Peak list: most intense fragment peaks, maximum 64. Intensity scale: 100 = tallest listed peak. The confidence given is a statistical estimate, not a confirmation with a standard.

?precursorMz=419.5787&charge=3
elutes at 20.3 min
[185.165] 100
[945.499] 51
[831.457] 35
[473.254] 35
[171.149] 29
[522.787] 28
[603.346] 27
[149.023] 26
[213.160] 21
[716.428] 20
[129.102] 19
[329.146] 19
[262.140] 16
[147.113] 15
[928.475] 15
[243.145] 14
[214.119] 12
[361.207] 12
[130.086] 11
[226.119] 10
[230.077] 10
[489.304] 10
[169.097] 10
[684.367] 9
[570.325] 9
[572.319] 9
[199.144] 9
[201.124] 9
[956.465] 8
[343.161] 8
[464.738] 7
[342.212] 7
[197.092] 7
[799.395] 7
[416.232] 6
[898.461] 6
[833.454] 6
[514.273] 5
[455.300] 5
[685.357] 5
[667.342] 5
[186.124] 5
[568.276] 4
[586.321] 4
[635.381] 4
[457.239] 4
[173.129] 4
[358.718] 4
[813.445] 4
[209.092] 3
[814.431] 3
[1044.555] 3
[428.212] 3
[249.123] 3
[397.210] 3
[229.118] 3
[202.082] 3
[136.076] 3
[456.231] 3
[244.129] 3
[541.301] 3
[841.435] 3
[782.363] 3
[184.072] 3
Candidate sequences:
- LVVNDINKVDK | 99%
PTMs: none
Precursor mass error: +0.5 ppm
Protein match: PTS system, glucose-specific IIBC component (ptsG-BC, Q183A0)
Location: 453-463
Precursor neutral mass: 1255.714 Da
Stretches of unproven order: none
Peak annotations:
147.113  y1
262.140  y2
361.207  y3
489.304  y4
603.346  y5
716.428  y6
358.718  y6(2+)
831.457  y7
416.232  y7(2+)
945.499  y8
473.254  y8(2+)
522.787  y9(2+)
572.319  y10(2+)
213.160  b2
541.301  b5
129.102  y1-H2O
130.086  y1-NH3
244.129  y2-H2O
586.321  y5-NH3
813.445  y7-H2O
814.431  y7-NH3
928.475  y8-NH3
464.738  y8-NH3(2+)
514.273  y9-NH3(2+)
185.165  a2
171.149  internal-VV-CO
186.124  internal-VN-CO
199.144  internal-VV
201.124  internal-DI-CO
202.082  internal-ND-CO
214.119  internal-VN
229.118  internal-DI
230.077  internal-ND
243.145  internal-NK
329.146  internal-VND
342.212  internal-NKV
343.161  internal-NDI
428.212  internal-VVND
455.300  internal-INKV
457.239  internal-NKVD

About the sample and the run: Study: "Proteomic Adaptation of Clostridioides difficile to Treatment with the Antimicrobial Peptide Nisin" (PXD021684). The sample comes from Clostridioides difficile 630. Protease: trypsin. Precursor fragmentation: HCD.